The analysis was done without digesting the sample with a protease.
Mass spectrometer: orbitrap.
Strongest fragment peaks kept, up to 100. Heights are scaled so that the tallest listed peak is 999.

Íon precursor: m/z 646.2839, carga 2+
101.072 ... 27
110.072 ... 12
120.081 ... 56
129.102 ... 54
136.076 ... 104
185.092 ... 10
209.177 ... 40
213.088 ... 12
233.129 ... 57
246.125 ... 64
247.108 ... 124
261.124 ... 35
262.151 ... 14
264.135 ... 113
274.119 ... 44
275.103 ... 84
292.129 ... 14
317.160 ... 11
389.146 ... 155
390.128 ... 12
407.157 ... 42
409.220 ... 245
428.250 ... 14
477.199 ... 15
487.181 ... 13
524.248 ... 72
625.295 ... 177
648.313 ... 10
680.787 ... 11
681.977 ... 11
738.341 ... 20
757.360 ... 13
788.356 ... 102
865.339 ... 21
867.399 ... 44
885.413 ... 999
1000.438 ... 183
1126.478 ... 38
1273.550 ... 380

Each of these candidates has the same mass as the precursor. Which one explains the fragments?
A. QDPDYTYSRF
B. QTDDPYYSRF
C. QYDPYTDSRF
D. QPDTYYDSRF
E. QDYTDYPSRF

Result: C, QYDPYTDSRF. A count of matched b and y ions gives 2 for A, 2 for B, 9 for C, 3 for D and 4 for E.

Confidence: 0.99
Peak labels: 885.413 (y7) | 409.220 (y3) | 1000.438 (y8) | 625.295 (y5) | 389.146 (b3-H2O) | 264.135 (a2) | 136.076 (Y immonium) | 788.356 (y6) | 275.103 (b2-NH3) | 524.248 (y4) | 233.129 (internal-PY-CO) | 120.081 (F immonium) | 274.119 (b2-H2O) | 867.399 (y7-H2O) | 407.157 (b3) | 1126.478 (b9) | 261.124 (internal-PY) | 101.072 (a1) | 865.339 (b7-H2O) | 477.199 (internal-DPYT) | 292.129 (b2) | 487.181 (b4-NH3) | 390.128 (b3-NH3) | 213.088 (internal-DP) | 185.092 (internal-DP-CO)